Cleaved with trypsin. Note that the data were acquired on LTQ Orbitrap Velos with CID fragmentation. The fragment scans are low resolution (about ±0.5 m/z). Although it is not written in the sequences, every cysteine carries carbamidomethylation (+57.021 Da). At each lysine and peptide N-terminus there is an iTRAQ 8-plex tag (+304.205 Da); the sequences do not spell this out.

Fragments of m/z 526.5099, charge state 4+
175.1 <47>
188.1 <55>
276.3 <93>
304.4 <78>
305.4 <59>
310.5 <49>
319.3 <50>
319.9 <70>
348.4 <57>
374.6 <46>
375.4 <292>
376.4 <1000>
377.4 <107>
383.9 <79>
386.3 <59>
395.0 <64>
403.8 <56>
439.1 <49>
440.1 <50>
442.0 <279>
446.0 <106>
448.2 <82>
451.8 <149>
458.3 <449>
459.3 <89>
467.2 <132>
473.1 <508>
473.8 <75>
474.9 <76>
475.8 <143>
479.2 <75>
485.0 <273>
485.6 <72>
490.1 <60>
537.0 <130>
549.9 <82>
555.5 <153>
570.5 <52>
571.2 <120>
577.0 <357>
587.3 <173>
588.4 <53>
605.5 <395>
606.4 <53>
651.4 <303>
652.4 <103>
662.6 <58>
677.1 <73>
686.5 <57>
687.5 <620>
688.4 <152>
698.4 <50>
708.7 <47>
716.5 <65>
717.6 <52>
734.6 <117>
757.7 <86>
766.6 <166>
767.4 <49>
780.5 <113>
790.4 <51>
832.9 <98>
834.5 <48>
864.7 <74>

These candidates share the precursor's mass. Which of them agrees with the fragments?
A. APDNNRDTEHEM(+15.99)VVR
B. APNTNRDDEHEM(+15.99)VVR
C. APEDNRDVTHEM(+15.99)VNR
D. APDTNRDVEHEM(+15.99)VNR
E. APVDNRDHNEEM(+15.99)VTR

E, i.e. APVDNRDHNEEM(+15.99)VTR. Number of matched b and y ions: 10 for A, 13 for B, 9 for C, 10 for D and 21 for E.

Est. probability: 99%
Peak annotations:
* 175.1 = y1
* 276.3 = y2
* 348.4 = a1
* 375.4 = y3
* 376.4 = b1
* 377.4 = b1 isotope
* 442.0 = b9 3+
* 448.2 = y7 2+
* 473.1 = y11 3+
* 485.0 = b10 3+
* 537.0 = b7 2+
* 577.0 = y14 3+ or b12 3+
* 605.5 = b8 2+
* 651.4 = y5
* 652.4 = y5 isotope
* 662.6 = b9 2+
* 687.5 = b4
* 688.4 = b4 isotope
* 766.6 = y12 2+
* 780.5 = y6